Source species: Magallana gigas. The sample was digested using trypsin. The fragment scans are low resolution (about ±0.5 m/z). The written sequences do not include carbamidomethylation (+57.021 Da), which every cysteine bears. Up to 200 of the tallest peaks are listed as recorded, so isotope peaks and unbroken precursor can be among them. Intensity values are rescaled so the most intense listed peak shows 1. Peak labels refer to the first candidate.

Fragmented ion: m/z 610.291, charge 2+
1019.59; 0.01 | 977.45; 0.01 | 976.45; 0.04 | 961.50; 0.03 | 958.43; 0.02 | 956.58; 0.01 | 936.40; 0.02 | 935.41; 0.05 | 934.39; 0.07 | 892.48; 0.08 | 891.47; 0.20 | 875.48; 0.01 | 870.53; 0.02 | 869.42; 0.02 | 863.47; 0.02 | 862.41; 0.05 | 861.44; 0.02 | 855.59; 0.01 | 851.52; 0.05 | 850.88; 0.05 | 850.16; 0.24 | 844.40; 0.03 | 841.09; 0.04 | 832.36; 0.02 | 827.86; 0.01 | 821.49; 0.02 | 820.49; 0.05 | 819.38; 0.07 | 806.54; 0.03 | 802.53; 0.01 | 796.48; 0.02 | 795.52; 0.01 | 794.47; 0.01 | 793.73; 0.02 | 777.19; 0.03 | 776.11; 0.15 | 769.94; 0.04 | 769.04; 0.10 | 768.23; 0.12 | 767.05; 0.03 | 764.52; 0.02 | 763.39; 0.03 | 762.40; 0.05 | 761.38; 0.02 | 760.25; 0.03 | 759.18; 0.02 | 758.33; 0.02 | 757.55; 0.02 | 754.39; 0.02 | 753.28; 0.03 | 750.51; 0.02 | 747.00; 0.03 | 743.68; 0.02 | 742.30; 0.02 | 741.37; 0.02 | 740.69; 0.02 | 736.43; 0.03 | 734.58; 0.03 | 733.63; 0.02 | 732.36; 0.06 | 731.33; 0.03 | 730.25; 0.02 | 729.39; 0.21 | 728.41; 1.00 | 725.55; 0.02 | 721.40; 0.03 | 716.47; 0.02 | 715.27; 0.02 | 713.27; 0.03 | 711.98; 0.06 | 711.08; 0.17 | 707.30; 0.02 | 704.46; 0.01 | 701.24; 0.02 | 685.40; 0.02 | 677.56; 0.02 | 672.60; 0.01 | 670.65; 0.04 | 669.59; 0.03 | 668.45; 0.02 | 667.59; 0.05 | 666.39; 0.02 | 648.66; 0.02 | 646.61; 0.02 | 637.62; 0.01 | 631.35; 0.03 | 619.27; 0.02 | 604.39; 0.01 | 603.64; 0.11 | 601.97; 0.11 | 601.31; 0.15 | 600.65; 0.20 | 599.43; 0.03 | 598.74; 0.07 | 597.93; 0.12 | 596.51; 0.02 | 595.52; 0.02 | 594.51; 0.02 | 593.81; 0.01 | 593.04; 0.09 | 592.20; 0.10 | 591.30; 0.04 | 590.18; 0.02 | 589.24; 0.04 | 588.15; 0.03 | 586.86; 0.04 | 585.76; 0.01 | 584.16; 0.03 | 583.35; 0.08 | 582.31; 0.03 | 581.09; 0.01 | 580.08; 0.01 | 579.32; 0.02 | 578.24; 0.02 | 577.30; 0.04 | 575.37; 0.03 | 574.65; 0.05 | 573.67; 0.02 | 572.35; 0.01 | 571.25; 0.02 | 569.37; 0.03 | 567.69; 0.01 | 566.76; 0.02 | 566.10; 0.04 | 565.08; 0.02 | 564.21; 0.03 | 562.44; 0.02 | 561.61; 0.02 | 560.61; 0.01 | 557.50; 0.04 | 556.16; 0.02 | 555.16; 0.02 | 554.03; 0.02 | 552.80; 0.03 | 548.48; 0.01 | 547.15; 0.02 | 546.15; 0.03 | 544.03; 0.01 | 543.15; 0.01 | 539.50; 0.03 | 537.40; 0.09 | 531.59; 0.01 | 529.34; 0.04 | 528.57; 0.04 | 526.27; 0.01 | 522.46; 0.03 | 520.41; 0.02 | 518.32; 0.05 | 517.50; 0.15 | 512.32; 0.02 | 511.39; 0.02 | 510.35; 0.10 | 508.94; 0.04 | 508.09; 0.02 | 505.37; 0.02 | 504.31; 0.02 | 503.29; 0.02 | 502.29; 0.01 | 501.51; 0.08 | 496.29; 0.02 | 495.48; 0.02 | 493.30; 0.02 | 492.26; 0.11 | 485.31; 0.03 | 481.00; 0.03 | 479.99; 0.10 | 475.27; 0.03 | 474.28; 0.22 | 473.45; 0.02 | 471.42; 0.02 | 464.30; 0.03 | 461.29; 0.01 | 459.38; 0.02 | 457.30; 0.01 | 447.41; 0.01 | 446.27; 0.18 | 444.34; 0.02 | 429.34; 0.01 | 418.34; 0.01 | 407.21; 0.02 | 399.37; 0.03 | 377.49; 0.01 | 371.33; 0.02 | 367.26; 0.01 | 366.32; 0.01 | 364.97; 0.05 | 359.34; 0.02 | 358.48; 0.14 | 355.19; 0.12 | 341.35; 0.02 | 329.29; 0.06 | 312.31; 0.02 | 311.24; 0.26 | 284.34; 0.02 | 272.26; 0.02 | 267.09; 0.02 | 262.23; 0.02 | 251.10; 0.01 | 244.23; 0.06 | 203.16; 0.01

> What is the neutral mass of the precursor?
From (m/z − 1.00728) × 2 we get 1218.567 Da.

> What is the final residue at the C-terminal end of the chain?
K = lysine.

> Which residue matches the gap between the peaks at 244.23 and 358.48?
The gap amounts to 114.25; the matching residue is asparagine (N) at residue mass 114.04.

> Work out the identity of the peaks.
y2 244.23, y3 358.48, y4 471.42, y5 631.35, y6 728.41, y7 891.47, y7 2+ 446.27, y8 2+ 510.35, b3 329.29, b4 492.26, b5 589.24, b7 862.41, b8 976.45, b3-H2O 311.24, b4-H2O 474.28, b5-H2O 571.25, b6-H2O 731.33, b7-H2O 844.40, b8-H2O 958.43, a4 464.30, prec-H2O 2+ 601.31, y3 13C 359.34, b4 13C 493.30, y6 13C 729.39, b7 13C 863.47, y7 13C 892.48, b8 13C 977.45

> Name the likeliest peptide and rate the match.
EAQYPCINPK
Confidence: confident

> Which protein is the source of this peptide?
Copine-3 (A0A8W8K425), residues 257 to 266; it is shared, with other genes numbering 1.

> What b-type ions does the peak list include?
b3, b4, b5, b7 and b8.

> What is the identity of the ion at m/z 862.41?
Ion: b7. m/z: 862.41. Corresponds to the first 7 residues (EAQYPCI), charge 1+.